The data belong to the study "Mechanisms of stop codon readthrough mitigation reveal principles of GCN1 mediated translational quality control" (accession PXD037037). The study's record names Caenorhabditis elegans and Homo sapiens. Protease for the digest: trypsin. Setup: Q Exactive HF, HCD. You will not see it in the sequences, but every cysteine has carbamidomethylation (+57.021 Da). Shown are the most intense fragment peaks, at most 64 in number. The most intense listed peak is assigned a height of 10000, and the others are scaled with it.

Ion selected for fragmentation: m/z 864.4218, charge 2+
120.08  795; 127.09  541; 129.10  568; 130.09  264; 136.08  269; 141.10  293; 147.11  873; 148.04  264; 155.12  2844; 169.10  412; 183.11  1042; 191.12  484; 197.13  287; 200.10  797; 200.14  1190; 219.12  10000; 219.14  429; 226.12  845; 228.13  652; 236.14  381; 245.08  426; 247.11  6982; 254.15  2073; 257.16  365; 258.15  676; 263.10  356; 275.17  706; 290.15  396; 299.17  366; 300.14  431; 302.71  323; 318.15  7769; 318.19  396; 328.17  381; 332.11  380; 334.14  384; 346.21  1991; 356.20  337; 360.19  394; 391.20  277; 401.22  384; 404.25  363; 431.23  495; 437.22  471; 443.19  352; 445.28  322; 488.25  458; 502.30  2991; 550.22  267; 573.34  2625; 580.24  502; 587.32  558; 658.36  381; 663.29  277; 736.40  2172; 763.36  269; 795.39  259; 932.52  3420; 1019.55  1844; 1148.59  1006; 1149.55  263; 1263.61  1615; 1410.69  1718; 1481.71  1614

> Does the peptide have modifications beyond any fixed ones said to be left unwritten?
Yes, this peptide carries oxidation on M1.

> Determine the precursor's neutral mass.
With 1.00728 as the proton mass, (m/z − 1.00728) × 2 = 1726.829 Da.

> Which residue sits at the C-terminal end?
Lysine [K].

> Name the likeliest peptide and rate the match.
  M(ox)VAFDESPVYAGVAQK (0.99)

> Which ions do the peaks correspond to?
mz,ion
147.11,y1
275.17,y2
346.21,y3
445.28,y4
502.30,y5
573.34,y6
736.40,y7
932.52,y9
1019.55,y10
1148.59,y11
1263.61,y12
1410.69,y13
247.11,b2
318.15,b3
580.24,b5
129.10,y1-H2O
130.09,y1-NH3
257.16,y2-H2O
258.15,y2-NH3
183.11,b2-CH4SO
254.15,b3-CH4SO
300.14,b3-H2O
401.22,b4-CH4SO
219.12,a2
290.15,a3
197.13,int. PV
200.10,int. AQ
228.13,int. AGV
245.08,int. DE
263.10,int. FD
299.17,int. VAQ
332.11,int. DES
334.14,int. AFD
356.20,int. GVAQ
360.19,int. PVY
391.20,int. VYAG
431.23,int. PVYA
488.25,int. PVYAG
587.32,int. PVYAGV
120.08,F immonium
136.08,Y immonium

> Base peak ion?
The peak at m/z 219.12 is a2: the first 2 residues (MV), charge 1+, minus CO.

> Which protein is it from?
Iron-binding zinc finger CDGSH type domain-containing protein (cisd-3.2, Q9BKQ9, Caenorhabditis elegans), residues 130 to 145.

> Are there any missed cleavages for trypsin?
None.

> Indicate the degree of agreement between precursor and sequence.
The mass error is +3.1 ppm, as the calculated m/z is 864.4191.